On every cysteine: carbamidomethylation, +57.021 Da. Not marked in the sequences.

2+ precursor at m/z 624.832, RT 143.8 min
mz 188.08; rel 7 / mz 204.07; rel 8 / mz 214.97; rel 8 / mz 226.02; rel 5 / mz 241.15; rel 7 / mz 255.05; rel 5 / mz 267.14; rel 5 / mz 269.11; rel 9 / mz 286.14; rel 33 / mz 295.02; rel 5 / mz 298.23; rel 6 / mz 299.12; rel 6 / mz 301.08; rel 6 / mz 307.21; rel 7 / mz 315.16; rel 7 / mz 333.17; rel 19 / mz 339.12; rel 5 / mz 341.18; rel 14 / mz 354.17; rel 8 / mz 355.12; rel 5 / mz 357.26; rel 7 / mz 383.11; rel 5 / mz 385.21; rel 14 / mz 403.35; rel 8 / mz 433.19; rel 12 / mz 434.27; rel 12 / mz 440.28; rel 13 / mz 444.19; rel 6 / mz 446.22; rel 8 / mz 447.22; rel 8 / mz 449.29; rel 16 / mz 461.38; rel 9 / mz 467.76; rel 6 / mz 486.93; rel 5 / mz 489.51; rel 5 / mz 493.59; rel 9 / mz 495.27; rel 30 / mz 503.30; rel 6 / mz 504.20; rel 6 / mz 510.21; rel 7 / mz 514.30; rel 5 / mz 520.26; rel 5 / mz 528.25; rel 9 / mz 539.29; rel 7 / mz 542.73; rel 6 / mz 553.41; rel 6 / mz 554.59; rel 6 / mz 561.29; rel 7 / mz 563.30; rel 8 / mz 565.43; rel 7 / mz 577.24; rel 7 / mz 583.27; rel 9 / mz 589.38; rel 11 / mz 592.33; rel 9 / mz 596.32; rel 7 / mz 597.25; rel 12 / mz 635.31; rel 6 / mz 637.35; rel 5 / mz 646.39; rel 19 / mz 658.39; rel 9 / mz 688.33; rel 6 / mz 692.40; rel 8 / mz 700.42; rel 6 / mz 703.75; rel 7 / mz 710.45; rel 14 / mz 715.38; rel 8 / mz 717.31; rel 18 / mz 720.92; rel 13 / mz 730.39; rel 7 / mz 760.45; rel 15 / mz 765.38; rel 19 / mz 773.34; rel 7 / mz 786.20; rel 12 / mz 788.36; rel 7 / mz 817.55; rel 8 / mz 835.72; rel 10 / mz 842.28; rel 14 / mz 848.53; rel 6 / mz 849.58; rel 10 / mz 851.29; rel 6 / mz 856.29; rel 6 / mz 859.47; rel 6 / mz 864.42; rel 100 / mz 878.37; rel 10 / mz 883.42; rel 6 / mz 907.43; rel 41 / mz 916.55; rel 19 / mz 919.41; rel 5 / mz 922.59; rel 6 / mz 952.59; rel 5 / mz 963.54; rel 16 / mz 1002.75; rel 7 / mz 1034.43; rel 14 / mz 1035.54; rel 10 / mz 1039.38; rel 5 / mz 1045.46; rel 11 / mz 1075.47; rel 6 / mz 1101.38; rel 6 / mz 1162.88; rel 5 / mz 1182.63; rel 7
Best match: VDAVFQE[+14.0157]LEGK
How sure: 0.90
Modifications: methylation on E7
Chemical formula: C56H89N13O19
Calculated mass: 1247.6398 Da
Bonds covered: 8 of 10
Residues the ladder does not order: V1-D2, G10-K11
Peak labels:
204.07 y_2
269.11 b_3-NH3
286.14 b_3
315.16 y_3-H2O
333.17 y_3
357.26 a_4
385.21 b_4
433.19 y_7²⁺
446.22 y_4
514.30 b_5-H2O
589.38 y_5
700.42 y_6-NH3
717.31 y_6
864.42 y_7
916.55 b_8
963.54 y_8
1034.43 y_9
1035.54 y_9 iso1
1045.46 b_9

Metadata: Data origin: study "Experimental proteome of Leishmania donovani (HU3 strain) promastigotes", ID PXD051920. The sample material stems from Leishmania donovani. Deep proteome profiling of Leishmania donovani HU3 promastigotes used for proteogenomic re-annotation of the genome, including new protein-coding genes, N-terminal extensions and post-translational modifications. A single cultured sample was digested by different procedures (S-Trap or in-gel, trypsin or chymotrypsin) and analysed by LC-MS/MS; there are no experimental groups. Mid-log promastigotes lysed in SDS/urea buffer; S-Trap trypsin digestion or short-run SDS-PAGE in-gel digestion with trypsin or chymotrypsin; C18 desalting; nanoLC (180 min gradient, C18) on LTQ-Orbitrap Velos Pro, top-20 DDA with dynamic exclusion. Experimental condition: strain: HU3; material: promastigote cells; time: mid-logarithmic growth phase; medium: RPMI with 10% fetal bovine serum and hemin. Enzyme used for proteolysis: trypsin. Acquisition instrument: LTQ Orbitrap Velos. Fragment m/z values are accurate only to about 0.5.